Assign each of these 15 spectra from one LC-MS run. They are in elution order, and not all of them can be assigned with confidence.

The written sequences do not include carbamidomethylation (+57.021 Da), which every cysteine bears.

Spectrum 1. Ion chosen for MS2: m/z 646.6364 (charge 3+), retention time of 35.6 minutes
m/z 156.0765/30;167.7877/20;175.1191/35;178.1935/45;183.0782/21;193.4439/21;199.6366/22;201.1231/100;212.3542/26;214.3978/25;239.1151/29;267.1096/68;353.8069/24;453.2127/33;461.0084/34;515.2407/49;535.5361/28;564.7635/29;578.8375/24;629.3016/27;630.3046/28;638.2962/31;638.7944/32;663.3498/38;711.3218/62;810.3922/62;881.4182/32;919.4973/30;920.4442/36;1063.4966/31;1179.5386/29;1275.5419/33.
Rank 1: HEVSPLPCHAVGPYSCK
Assignment confidence: fairly high, 90%
Precursor error: -2.6 ppm
Explained peaks:
b2: 267.1096
y6: 711.3218
y7: 810.3922
b6: 663.3498
b8: 920.4442
b4: 453.2127
y11: 1275.5419
y8: 881.4182
y11++ iso1: 638.7944
y11++: 638.2962
b10++: 564.7635
a2: 239.1151

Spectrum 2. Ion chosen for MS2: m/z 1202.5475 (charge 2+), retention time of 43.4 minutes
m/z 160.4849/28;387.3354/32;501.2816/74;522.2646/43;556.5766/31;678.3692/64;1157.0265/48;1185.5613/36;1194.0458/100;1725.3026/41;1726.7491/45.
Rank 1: MSPHSLTCVTSSHWDRPYSR
Assignment confidence: low, 60%
Explained peaks:
precursor-NH3++: 1194.0458
y5: 678.3692
b15: 1726.7491
y4: 522.2646
y9-H2O: 1185.5613

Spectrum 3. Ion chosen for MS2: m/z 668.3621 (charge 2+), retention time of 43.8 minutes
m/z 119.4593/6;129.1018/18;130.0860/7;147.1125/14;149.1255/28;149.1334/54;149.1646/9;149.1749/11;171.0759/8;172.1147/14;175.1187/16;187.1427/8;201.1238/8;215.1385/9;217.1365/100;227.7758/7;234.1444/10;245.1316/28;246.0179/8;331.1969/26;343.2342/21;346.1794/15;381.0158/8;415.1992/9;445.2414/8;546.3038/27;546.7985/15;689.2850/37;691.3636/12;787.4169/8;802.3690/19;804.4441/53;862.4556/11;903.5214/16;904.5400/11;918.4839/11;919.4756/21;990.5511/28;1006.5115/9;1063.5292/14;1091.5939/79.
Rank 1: MITSVLEKEASK
Assignment confidence: high, 99%
Precursor error: -1.4 ppm
Explained peaks:
a2: 217.1365
y10: 1091.5939
y7: 804.4441
y9: 990.5511
b2: 245.1316
y10++: 546.3038
y1-H2O: 129.1018
y8: 903.5214
b3: 346.1794
y1: 147.1125
y6: 691.3636
y2: 234.1444
b4-H2O: 415.1992
int(IT): 215.1385
y7-NH3: 787.4169
int(IT-CO): 187.1427
y1-NH3: 130.0860

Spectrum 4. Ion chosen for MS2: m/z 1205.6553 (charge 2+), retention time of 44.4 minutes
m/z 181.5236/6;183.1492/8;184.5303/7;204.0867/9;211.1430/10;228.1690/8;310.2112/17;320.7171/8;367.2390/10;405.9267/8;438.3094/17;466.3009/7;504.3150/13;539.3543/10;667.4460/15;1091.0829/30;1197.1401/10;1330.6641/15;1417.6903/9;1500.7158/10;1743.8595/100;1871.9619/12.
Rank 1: TKPIVKPQTSPEYGQGINPISR
Assignment confidence: low, 60%
Explained peaks:
y16: 1743.8595
y20++: 1091.0829
int(KPIV): 438.3094
int(PIV): 310.2112
b6: 667.4460
y12: 1330.6641
y17: 1871.9619
b5: 539.3543
y14-H2O: 1500.7158
precursor-NH3++: 1197.1401
int(PI): 211.1430
y13: 1417.6903
int(PI-CO): 183.1492
int(VK): 228.1690

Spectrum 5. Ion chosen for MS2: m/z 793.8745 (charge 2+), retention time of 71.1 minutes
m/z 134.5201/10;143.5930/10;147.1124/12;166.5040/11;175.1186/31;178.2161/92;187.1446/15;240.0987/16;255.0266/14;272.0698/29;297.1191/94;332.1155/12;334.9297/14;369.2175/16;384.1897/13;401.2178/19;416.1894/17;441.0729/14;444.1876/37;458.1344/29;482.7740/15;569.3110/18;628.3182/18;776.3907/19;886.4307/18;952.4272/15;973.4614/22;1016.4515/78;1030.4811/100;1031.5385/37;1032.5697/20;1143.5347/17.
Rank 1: [-17.0265]-QGQFLGSETSPAPER
Assignment confidence: high, 99%
Precursor error: -1.8 ppm
Explained peaks:
y10: 1030.4811
b3: 297.1191
b4: 444.1876
y1: 175.1186
y9: 973.4614
y3: 401.2178
y8: 886.4307
y5: 569.3110
y3-NH3: 384.1897

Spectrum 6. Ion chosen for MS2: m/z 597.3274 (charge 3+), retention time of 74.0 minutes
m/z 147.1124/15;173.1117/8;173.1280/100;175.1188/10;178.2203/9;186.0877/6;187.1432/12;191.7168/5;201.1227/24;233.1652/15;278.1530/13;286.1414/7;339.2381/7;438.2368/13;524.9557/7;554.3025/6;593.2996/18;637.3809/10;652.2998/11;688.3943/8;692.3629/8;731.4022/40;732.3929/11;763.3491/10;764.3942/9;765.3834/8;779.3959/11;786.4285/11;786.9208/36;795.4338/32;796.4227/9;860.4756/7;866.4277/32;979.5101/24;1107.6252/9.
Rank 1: SIQSGPLKISSVSEVMK
Assignment confidence: high, 99%
Precursor error: -2.9 ppm
Explained peaks:
a2: 173.1280
y14++: 731.4022
y15-NH3++: 786.9208
y8: 866.4277
y15++: 795.4338
b2: 201.1227
y9: 979.5101
y5: 593.2996
y1: 147.1124
y2: 278.1530
y7: 779.3959
y15-H2O++: 786.4285
y6: 692.3629
int(PLK): 339.2381
y10++: 554.3025

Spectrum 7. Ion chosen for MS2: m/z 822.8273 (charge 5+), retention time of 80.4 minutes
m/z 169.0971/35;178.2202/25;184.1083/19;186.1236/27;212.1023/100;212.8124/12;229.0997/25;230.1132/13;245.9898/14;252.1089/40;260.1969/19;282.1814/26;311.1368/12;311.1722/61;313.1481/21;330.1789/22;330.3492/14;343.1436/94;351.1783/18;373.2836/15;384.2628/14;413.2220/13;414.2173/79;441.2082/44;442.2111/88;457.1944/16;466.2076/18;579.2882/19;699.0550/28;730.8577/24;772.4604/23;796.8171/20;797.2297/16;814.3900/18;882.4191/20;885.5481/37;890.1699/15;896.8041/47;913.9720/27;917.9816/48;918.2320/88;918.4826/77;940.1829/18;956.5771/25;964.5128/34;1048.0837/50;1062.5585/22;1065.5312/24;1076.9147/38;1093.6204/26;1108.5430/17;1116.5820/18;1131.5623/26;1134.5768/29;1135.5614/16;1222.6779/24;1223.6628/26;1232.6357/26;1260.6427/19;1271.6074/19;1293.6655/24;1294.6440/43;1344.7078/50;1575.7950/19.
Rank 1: MPNVPNTQPAIMKPTEEHPAYTQIAKEHALAQAELLK
Assignment confidence: fairly high, 90%
Precursor error: -1.9 ppm
Explained peaks:
b3: 343.1436
b4: 442.2111
a4: 414.2173
int(PNV): 311.1722
y24++: 1344.7078
y19++: 1048.0837
y24+++: 896.8041
int(PNTQ): 441.2082
b12: 1294.6440
y29+++: 1076.9147
y8: 885.5481
y19+++: 699.0550
y10: 1093.6204
int(PAI): 282.1814
y33+++: 1223.6628
b2: 229.0997
y9: 956.5771
y11: 1222.6779
y7: 772.4604
b8: 882.4191
y2: 260.1969
int(PTEE): 457.1944
y3: 373.2836
int(PAIM): 413.2220
Another precursor seems to contribute: GGHVDLTMLGAMQVSK (2+), giving b3 252.1089, b4 351.1783, b5 466.2076, b6 579.2882

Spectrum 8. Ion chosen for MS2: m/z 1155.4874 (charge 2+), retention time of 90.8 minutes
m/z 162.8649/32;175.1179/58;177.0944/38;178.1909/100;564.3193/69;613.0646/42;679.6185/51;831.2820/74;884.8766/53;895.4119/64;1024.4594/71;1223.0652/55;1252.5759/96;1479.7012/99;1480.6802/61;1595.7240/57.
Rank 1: [-17.0265]-QMDDDKDGGIEVEESDEFIR
Assignment confidence: fairly high, 90%
Precursor error: -1.7 ppm
Explained peaks:
y13: 1479.7012
y10: 1252.5759
b7: 831.2820
y8: 1024.4594
y4: 564.3193
y7: 895.4119
y1: 175.1179

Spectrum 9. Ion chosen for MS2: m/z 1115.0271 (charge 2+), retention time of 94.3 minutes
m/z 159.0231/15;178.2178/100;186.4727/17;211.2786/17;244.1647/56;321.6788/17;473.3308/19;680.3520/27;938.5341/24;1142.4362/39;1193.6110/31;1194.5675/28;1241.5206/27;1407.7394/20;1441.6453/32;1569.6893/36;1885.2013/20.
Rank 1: LAIQAYGASIVYCEPSDESR
Assignment confidence: low, 60%
Explained peaks:
y9: 1142.4362
y14: 1569.6893
y12: 1441.6453
y10: 1241.5206

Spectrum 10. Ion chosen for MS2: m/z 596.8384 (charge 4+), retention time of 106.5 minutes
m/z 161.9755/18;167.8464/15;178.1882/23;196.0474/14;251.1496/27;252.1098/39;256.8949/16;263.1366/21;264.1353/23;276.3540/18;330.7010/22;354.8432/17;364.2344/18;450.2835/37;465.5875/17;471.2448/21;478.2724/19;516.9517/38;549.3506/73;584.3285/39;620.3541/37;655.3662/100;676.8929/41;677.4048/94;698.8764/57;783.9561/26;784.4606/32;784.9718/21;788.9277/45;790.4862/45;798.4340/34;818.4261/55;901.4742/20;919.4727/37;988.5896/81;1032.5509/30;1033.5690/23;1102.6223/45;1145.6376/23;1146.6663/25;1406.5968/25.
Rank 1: ARWGLAYTLLHNPTLQVFRK
Assignment confidence: high, 99%
Precursor error: -1.3 ppm
Explained peaks:
b6: 655.3662
y5: 677.4048
y8: 988.5896
y4: 549.3506
b12++: 698.8764
b7: 818.4261
b14-H2O++: 788.9277
y9: 1102.6223
y6: 790.4862
y11++: 676.8929
b5: 584.3285
int(HN): 252.1098
y10++: 620.3541
y3: 450.2835
b8: 919.4727
y13++ iso1: 784.4606
b9: 1032.5509
int(LH): 251.1496
y13++: 783.9561
b10: 1145.6376
b4: 471.2448
b8-H2O: 901.4742
int(LLHN): 478.2724
int(LLH): 364.2344

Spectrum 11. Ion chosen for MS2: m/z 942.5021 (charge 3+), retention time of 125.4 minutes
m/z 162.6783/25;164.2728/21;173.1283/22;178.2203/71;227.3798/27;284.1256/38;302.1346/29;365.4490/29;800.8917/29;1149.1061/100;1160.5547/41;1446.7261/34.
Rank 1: EATVKPFAIDIFPVTNKDFRDFVR
Assignment confidence: low, 60%
Explained peaks:
y19++: 1149.1061
b3-H2O: 284.1256
b3: 302.1346

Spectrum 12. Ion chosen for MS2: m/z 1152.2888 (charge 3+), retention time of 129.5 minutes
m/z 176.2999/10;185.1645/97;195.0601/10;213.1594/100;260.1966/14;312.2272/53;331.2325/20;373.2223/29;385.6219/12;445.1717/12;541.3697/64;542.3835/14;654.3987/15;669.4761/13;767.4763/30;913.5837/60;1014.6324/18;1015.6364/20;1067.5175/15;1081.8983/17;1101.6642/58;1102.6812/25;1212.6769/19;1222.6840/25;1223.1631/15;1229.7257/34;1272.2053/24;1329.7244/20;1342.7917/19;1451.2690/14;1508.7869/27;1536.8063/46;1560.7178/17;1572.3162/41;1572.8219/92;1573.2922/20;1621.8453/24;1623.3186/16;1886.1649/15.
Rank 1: IVVAGNNEDVSFSRPADLDLIQSTPFKPLALK
Assignment confidence: high, 99%
Precursor error: -1.8 ppm
Explained peaks:
b2: 213.1594
a2: 185.1645
y29++ iso1: 1572.8219
y5: 541.3697
y8: 913.5837
y10: 1101.6642
b3: 312.2272
y28++: 1536.8063
y29++: 1572.3162
y11: 1229.7257
int(PFK): 373.2223
y22++: 1222.6840
y30++: 1621.8453
y23++: 1272.2053
y3: 331.2325
y24++: 1329.7244
y9 iso1: 1015.6364
y9: 1014.6324
int(PFKPLA): 654.3987
y26++: 1451.2690
y2: 260.1966

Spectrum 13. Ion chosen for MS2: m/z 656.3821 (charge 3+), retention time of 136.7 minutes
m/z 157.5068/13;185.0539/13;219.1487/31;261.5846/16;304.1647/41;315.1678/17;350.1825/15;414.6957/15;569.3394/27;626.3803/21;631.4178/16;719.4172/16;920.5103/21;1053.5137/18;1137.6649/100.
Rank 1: GVFVQSVLPYFVATKLAK
Assignment confidence: low, 60%
Explained peaks:
y10: 1137.6649
b3: 304.1647
y10++: 569.3394
int(VQS): 315.1678
y6: 631.4178

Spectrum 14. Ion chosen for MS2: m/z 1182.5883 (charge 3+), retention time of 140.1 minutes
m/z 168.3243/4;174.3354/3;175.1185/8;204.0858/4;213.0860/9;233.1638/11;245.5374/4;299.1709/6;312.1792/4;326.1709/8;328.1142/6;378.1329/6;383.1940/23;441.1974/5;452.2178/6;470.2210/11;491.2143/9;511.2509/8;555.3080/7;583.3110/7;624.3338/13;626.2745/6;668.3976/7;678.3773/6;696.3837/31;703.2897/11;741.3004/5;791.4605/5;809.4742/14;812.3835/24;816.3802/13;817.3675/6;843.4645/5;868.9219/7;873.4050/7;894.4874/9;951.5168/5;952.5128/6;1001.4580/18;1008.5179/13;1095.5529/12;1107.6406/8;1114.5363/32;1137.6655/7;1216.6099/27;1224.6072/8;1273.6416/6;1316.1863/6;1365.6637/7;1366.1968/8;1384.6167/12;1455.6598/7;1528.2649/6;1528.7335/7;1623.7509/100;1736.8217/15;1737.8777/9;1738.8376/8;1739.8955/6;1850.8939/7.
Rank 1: LFDDPDLGGAIPLGDSLLLPAACESGGPTPSLSHR
Assignment confidence: high, 99%
Precursor error: -2.2 ppm
Explained peaks:
y16: 1623.7509
b11: 1114.5363
y6: 696.3837
y24++: 1216.6099
y16++: 812.3835
int(PDLG): 383.1940
b10: 1001.4580
y17: 1736.8217
b7: 816.3802
y10: 1008.5179
y13: 1384.6167
y11: 1095.5529
b6: 703.2897
int(PLGDS): 470.2210
a2: 233.1638
int(DP): 213.0860
b4: 491.2143
y8: 894.4874
int(PDL): 326.1709
y1: 175.1185
int(PDLGGA): 511.2509
y12: 1224.6072
int(PLGDSL): 583.3110
y14: 1455.6598
b8: 873.4050
y17++: 868.9219
y6-H2O: 678.3773
int(LGGA): 299.1709
y31++: 1528.2649
y9 iso1: 952.5128
int(DDP): 328.1142
y9: 951.5168
int(DPDL): 441.1974
y2: 312.1792

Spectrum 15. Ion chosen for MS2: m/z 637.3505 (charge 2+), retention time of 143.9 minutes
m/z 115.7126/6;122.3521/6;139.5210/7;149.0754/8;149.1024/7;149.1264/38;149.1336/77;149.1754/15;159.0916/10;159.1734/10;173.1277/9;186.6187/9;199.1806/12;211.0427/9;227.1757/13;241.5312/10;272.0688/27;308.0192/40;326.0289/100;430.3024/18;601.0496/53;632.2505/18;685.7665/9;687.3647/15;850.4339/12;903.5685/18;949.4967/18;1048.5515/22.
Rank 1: [-17.0265]-QCVNFVIGLLK
Assignment confidence: fairly high, 90%
Precursor error: -2.8 ppm
Explained peaks:
b2: 272.0688
b5: 632.2505
y4: 430.3024
y8: 903.5685

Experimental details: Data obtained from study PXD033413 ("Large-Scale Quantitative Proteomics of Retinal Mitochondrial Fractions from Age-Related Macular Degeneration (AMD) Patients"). The sample analysed here came from Homo sapiens. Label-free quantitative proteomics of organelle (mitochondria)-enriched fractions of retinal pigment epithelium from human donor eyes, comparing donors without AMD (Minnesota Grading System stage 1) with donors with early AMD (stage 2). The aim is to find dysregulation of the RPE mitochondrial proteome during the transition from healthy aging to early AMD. Recorded for this sample: material: retinal pigment epithelium, organelle-enriched fraction; clinical group: no AMD (Minnesota Grading System stage 1). Digestion: trypsin. These spectra were measured on Orbitrap Fusion Lumos.